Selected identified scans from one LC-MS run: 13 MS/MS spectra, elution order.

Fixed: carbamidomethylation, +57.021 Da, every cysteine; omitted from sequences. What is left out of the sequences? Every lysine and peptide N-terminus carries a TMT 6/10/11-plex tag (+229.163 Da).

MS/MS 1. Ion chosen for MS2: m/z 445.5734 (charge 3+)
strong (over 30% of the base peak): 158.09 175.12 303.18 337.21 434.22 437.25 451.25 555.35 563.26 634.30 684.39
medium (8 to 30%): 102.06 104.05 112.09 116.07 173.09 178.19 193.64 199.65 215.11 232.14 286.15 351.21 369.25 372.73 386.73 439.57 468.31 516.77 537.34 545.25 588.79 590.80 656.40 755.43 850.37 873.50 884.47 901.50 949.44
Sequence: RVSEAEMAGR
Assignment confidence: 99%
Modified residues: only the fixed ones
Molecular formula: C51[13C]4H96N17[15N]O18S
From protein: Fibulin-2 (FBLN2, P98095)
Protein's organism: Homo sapiens
Order not shown by the fragments: S3-E4
Fragment assignments:
102.06 → imm(E)
104.05 → imm(M)
112.09 → imm(R-NH3)
158.09 → y1-NH3
175.12 → y1
193.64 → b1++
215.11 → y2-NH3
232.14 → y2
286.15 → y3-NH3
303.18 → y3
351.21 → b4++
386.73 → b5++
434.22 → y4
439.57 → prec-H2O+++
451.25 → b6++
468.31 → b2-NH3
516.77 → b7++
545.25 → y5-H2O
555.35 → b3-NH3
563.26 → y5
634.30 → y6
684.39 → b4-NH3
755.43 → b5-NH3
850.37 → y8
873.50 → a6
884.47 → b6-NH3
901.50 → b6
949.44 → y9

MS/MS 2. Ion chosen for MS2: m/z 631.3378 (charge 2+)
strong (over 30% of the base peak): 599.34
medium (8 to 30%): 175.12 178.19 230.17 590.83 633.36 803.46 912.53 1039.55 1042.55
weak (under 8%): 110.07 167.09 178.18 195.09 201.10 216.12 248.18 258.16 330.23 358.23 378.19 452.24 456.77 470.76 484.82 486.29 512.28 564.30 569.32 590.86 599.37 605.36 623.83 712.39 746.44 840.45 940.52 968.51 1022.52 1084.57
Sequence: QQFLGHM[Oxidation]R
Assignment confidence: 99%
Modified residues: oxidation on M7
Molecular formula: C52[13C]4H89N16[15N]O14S
From protein: Aspartyl/asparaginyl beta-hydroxylase (ASPH, Q12797)
Protein's organism: Homo sapiens
Order not shown by the fragments: none
Fragment assignments:
110.07 → imm(H)
175.12 → y1
230.17 → intact tag
258.16 → y2-CH4SO
330.23 → a1
358.23 → b1
452.24 → y4-CH4SO
470.76 → b6++
486.29 → b2
599.34 → prec-CH4SO++
605.36 → a3
633.36 → b3
712.39 → y6-CH4SO
746.44 → b4
803.46 → b5
840.45 → y7-CH4SO
912.53 → a6
940.52 → b6

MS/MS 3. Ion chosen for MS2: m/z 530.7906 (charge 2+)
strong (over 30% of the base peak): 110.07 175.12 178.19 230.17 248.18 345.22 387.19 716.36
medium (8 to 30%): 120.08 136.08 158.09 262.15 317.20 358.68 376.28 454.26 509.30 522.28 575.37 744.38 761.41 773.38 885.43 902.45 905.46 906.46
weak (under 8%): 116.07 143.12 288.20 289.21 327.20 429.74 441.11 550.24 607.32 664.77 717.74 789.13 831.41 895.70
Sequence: SHFDGIR
Assignment confidence: 90%
Modified residues: only the fixed ones
Molecular formula: C44[13C]4H74N13[15N]O13
From protein: Striatin (STRN, O43815)
Protein's organism: Homo sapiens
Order not shown by the fragments: F3-D4
Fragment assignments:
110.07 → imm(H)
120.08 → imm(F)
158.09 → y1-NH3
175.12 → y1
230.17 → intact tag
288.20 → y2
289.21 → a1
317.20 → b1
345.22 → y3
358.68 → b4++
387.19 → b5++
454.26 → b2
522.28 → prec-NH3++
607.32 → y5
716.36 → b4
744.38 → y6
773.38 → b5

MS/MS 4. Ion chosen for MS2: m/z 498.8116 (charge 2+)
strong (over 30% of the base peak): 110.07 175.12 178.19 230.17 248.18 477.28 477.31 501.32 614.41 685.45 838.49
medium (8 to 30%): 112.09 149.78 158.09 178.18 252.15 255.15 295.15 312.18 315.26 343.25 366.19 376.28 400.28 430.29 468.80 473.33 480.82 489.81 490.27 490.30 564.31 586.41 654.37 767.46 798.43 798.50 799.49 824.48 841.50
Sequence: ISAIAHR
Assignment confidence: 98%
Modified residues: only the fixed ones
Molecular formula: C41[13C]4H78N13[15N]O11
From protein: Glycerophosphodiester phosphodiesterase 1 (GDE1, Q9NZC3)
Protein's organism: Homo sapiens
Order not shown by the fragments: none
Fragment assignments:
110.07 → imm(H)
112.09 → imm(R-NH3)
158.09 → y1-NH3
175.12 → y1
230.17 → intact tag
295.15 → y2-NH3
312.18 → y2
315.26 → a1
343.25 → b1
366.19 → y3-NH3
430.29 → b2
473.33 → a3
489.81 → prec-H2O++
490.30 → prec-NH3++
501.32 → b3
586.41 → a4
614.41 → b4
654.37 → y6
685.45 → b5

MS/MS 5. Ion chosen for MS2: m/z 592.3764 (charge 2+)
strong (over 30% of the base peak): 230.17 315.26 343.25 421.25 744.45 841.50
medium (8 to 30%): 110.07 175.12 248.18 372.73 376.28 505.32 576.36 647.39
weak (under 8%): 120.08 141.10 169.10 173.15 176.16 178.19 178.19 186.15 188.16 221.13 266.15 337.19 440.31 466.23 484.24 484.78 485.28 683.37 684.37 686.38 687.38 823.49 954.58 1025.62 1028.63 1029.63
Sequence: LPPAAEK
Assignment confidence: 99%
Modified residues: only the fixed ones
Molecular formula: C49[13C]8H96N10[15N]2O14
From protein: Laminin subunit alpha-4 (LAMA4, Q16363)
Protein's organism: Homo sapiens
Order not shown by the fragments: none
Fragment assignments:
141.10 → int(PA-CO)
169.10 → int(PA)
230.17 → intact tag
266.15 → int(PPA)
315.26 → a1
337.19 → int(PPAA)
343.25 → b1
372.73 → y5++
376.28 → y1
421.25 → y6++
440.31 → b2
466.23 → int(PPAAE)
505.32 → y2
576.36 → y3
647.39 → y4
744.45 → y5
823.49 → y6-H2O
841.50 → y6

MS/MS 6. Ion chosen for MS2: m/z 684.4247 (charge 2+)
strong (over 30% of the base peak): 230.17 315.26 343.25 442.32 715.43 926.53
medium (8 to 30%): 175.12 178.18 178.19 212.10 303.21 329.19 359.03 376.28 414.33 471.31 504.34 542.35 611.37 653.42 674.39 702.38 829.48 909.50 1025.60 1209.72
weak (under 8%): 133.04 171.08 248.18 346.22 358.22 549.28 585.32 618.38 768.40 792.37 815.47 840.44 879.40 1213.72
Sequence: LVPNPNQK
Assignment confidence: 99%
Modified residues: only the fixed ones
Molecular formula: C56[13C]8H108N14[15N]2O16
From protein: Thrombospondin-3 (THBS3, P49746)
Protein's organism: Homo sapiens
Order not shown by the fragments: none
Fragment assignments:
212.10 → int(PN)
230.17 → intact tag
315.26 → a1
343.25 → b1
358.22 → y4++
376.28 → y1
414.33 → a2
442.32 → b2
504.34 → y2
618.38 → y3
653.42 → b4
715.43 → y4
829.48 → y5
909.50 → y6-NH3
926.53 → y6
1025.60 → y7

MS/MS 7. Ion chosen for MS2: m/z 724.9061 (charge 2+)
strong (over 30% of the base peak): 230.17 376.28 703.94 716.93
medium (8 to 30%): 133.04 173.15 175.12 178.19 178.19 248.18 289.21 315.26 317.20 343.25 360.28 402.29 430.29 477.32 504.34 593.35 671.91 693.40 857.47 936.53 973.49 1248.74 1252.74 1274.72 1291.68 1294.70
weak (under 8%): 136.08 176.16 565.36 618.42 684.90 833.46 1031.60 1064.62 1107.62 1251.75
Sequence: SLYYTDTK
Assignment confidence: 99%
Modified residues: only the fixed ones
Molecular formula: C61[13C]8H107N11[15N]2O20
From protein: Solute carrier family 25 member 35 (SLC25A35, Q3KQZ1)
Protein's organism: Homo sapiens
Order not shown by the fragments: none
Fragment assignments:
136.08 → imm(Y)
230.17 → intact tag
289.21 → a1
317.20 → b1
376.28 → y1
402.29 → a2
430.29 → b2
477.32 → y2
565.36 → a3
593.35 → b3
693.40 → y4
857.47 → b5

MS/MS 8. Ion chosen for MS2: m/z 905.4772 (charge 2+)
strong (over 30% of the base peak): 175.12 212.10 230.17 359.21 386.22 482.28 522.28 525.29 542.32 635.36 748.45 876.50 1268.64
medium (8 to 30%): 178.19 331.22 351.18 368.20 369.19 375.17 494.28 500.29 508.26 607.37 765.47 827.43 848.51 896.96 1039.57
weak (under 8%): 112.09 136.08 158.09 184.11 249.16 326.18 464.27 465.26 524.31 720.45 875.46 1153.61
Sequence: EYLLQYNDPNRR
Assignment confidence: 99%
Modified residues: only the fixed ones
Molecular formula: C77[13C]4H125N22[15N]O24
From protein: NADH dehydrogenase [ubiquinone] 1 beta subcomplex subunit 4 (NDUFB4, O95168)
Protein's organism: Homo sapiens
Order not shown by the fragments: P9-N10
Fragment assignments:
112.09 → imm(R-NH3)
136.08 → imm(Y)
158.09 → y1-NH3
175.12 → y1
184.11 → int(PN-CO)
212.10 → int(PN)
230.17 → intact tag
331.22 → y2
359.21 → b1
368.20 → int(PNR)
494.28 → a2
522.28 → b2
524.31 → y4-H2O
525.29 → y4-NH3
542.32 → y4
607.37 → a3
635.36 → b3
720.45 → a4
748.45 → b4
848.51 → a5
876.50 → b5
896.96 → prec-NH3++
1039.57 → b6
1153.61 → b7
1268.64 → b8

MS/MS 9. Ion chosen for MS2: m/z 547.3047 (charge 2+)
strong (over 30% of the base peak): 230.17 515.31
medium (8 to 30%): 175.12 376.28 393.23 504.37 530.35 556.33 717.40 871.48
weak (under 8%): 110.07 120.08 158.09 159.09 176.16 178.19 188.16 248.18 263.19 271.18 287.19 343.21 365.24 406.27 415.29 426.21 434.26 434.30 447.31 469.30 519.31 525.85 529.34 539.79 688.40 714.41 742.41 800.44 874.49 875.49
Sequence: M[Oxidation]GVSWIR
Assignment confidence: 90%
Modified residues: oxidation on M1
Molecular formula: C46[13C]4H81N12[15N]O12S
From protein: Immunoglobulin heavy variable 2-26 (IGHV2-26, A0A0B4J1V2)
Protein's organism: Homo sapiens
Order not shown by the fragments: G2-I6
Fragment assignments:
158.09 → y1-NH3
159.09 → imm(W)
175.12 → y1
230.17 → intact tag
271.18 → y2-NH3
469.30 → b3-CH4SO
515.31 → prec-CH4SO++
556.33 → b4-CH4SO
717.40 → y6
742.41 → b5-CH4SO

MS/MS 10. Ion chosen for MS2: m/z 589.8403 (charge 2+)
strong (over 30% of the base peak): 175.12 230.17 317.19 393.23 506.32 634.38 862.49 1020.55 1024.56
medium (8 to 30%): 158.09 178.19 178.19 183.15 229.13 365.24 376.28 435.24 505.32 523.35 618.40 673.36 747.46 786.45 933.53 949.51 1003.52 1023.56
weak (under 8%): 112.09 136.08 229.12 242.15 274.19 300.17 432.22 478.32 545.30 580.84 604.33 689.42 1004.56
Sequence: YLQLDAAR
Assignment confidence: 99%
Modified residues: only the fixed ones
Molecular formula: C50[13C]4H88N13[15N]O15
From protein: E3 ubiquitin-protein ligase RNF31 (RNF31, Q96EP0)
Protein's organism: Homo sapiens
Order not shown by the fragments: none
Fragment assignments:
112.09 → imm(R-NH3)
136.08 → imm(Y)
158.09 → y1-NH3
175.12 → y1
229.12 → int(LD)
229.13 → y2-NH3
230.17 → intact tag
242.15 → int(LQ)
300.17 → y3-NH3
317.19 → y3
365.24 → a1
393.23 → b1
432.22 → y4
478.32 → a2
506.32 → b2
545.30 → y5
580.84 → prec-H2O++
634.38 → b3
673.36 → y6
747.46 → b4
786.45 → y7
862.49 → b5
933.53 → b6
1004.56 → b7

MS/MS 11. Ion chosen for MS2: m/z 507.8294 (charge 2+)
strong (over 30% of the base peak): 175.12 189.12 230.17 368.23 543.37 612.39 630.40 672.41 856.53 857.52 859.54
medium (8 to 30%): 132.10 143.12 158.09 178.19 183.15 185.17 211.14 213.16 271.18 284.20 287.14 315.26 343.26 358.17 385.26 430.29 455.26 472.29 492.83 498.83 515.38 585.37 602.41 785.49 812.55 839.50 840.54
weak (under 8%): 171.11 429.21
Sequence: LSLSPLR
Assignment confidence: 98%
Modified residues: only the fixed ones
Molecular formula: C43[13C]4H84N11[15N]O12
From protein: Microtubule-associated protein 1S (MAP1S, Q66K74)
Protein's organism: Homo sapiens
Order not shown by the fragments: P5-L6
Fragment assignments:
158.09 → y1-NH3
175.12 → y1
183.15 → int(PL-CO)
211.14 → int(PL)
230.17 → intact tag
271.18 → y2-NH3
315.26 → a1
343.26 → b1
368.23 → y3-NH3
385.26 → y3
430.29 → b2
455.26 → y4-NH3
472.29 → y4
498.83 → prec-H2O++
515.38 → a3
543.37 → b3
585.37 → y5
602.41 → a4
612.39 → b4-H2O
630.40 → b4
672.41 → y6
812.55 → a6
840.54 → b6

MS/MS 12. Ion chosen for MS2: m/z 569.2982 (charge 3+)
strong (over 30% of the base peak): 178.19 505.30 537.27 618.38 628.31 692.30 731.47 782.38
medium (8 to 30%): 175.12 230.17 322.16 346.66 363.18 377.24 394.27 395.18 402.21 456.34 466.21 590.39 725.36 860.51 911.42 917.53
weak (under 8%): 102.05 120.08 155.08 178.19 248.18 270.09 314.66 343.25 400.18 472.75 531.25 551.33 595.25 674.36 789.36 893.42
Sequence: FQLLEGPPESM[Oxidation]GR
Assignment confidence: 99%
Modified residues: oxidation on M11
Molecular formula: C72[13C]4H121N18[15N]O23S
From protein: Rab GDP dissociation inhibitor alpha (GDI1, P31150)
Protein's organism: Homo sapiens
Order not shown by the fragments: S10-G12
Fragment assignments:
102.05 → imm(E)
120.08 → imm(F)
155.08 → int(GP)
175.12 → y1
230.17 → intact tag
314.66 → y6-CH4SO++
346.66 → y6++
363.18 → y7-CH4SO++
377.24 → b1
395.18 → y7++
402.21 → y4-CH4SO
466.21 → y4
505.30 → b2
531.25 → y5-CH4SO
590.39 → a3
595.25 → y5
618.38 → b3
628.31 → y6-CH4SO
692.30 → y6
725.36 → y7-CH4SO
731.47 → b4
782.38 → y8-CH4SO
789.36 → y7
860.51 → b5
911.42 → y9-CH4SO
917.53 → b6

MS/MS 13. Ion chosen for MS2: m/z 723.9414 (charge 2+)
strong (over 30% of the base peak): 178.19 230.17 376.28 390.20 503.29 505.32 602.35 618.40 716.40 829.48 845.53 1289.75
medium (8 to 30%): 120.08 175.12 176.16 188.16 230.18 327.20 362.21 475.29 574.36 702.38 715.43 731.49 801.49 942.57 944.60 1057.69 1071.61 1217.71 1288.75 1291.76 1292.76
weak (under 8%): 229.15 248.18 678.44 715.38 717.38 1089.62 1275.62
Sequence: CLVNLIEK
Assignment confidence: 99%
Modified residues: only the fixed ones
Molecular formula: C59[13C]8H117N13[15N]2O17S
From protein: Complement factor B (CFB, P00751)
Protein's organism: Homo sapiens
Order not shown by the fragments: none
Fragment assignments:
230.17 → intact tag
327.20 → int(LVN)
362.21 → a1
376.28 → y1
390.20 → b1
475.29 → a2
503.29 → b2
505.32 → y2
574.36 → a3
602.35 → b3
618.40 → y3
715.43 → prec-NH3++
716.40 → b4
731.49 → y4
801.49 → a5
829.48 → b5
845.53 → y5
942.57 → b6
944.60 → y6
1057.69 → y7
1071.61 → b7

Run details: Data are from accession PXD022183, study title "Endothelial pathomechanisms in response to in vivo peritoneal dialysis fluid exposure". Source organism: Homo sapiens. The enzyme used for digestion was trypsin. Spectra were acquired by HCD fragmentation; the instrument was Q Exactive.